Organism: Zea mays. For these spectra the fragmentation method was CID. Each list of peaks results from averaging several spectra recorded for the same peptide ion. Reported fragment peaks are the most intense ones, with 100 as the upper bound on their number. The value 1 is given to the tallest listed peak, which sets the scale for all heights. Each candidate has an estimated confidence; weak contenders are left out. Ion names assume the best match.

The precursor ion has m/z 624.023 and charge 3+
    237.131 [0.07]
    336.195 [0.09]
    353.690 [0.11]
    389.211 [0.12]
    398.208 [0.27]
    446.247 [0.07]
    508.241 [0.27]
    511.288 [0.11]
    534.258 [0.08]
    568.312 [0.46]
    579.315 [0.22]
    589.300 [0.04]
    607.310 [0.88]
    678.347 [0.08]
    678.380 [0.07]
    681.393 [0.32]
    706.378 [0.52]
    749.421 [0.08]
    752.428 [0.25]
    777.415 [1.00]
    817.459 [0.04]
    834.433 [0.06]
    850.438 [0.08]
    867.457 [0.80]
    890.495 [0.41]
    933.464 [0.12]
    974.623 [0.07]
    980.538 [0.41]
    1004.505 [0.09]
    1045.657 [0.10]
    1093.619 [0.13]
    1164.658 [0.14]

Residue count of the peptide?
It contains 18 residues.

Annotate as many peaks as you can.
237.131  b2
336.195  b3
353.690  b7++
389.211  b8++
398.208  y3
508.241  b5
511.288  y4
568.312  y5
579.315  a6
589.300  b6-H2O
607.310  b6
678.380  a7
681.393  y6
706.378  b7
749.421  a8
752.428  y7
777.415  b8
817.459  y16++
850.438  y8-NH3
867.457  y8
890.495  b9
980.538  y9
1093.619  y10
1164.658  y11

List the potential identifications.
HVVGDVVALLDALGIHNK
Confidence: 0.99

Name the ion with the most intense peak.
For m/z 777.415, the assignment is b8: the first 8 residues (HVVGDVVA), charge 1+.

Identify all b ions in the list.
b2, b3, b5, b6, b7, b8 and b9.

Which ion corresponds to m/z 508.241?
The identity of the m/z 508.241 peak is b5: the first 5 residues (HVVGD), charge 1+.